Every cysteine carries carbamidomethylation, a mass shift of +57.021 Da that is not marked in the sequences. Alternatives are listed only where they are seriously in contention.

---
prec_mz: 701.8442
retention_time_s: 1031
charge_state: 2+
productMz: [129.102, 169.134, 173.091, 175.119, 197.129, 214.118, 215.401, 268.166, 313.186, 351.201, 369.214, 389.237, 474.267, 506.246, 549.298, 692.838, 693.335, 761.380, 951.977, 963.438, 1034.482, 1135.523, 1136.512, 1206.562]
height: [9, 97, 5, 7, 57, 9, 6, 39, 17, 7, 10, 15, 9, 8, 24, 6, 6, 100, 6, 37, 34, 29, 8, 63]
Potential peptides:
1. PVATASDPDATTTR: 99%
Modifications: none | Monoisotopic mass: 1401.6736 Da | Error: +0.2 ppm | Matched intensity: 86% | Protein: Large ribosomal subunit protein uL4 (rplD, Q0RRS0) | Measured neutral mass: 1401.674 Da | Termini: one end was not made by the enzyme | Order taken from the database: P1-V2, S6-D7, P8-D9, A10-T13
Fragment assignments:
169.134: a2
173.091: internal AT
175.119: y1
197.129: b2
268.166: b3
351.201: b4-H2O
369.214: b4
549.298: y5
692.838: parent-H2O++
693.335: parent-NH3++
761.380: y7
963.438: y9
1034.482: y10
1135.523: y11
1206.562: y12

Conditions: Sample source (organism): Frankia alni. Proteogenomic comparison of the nitrogen-fixing actinobacterium Frankia alni in symbiosis (Alnus glutinosa root nodules, 21 days after inoculation) with nitrogen-replete pure cultures grown on propionate and ammonium. Proteins were quantified by spectral counting to find those more or less abundant in nodules. Sample details: strain: ACN14a. Proteins were digested with trypsin. Tandem mass spectra were obtained on Q Exactive HF.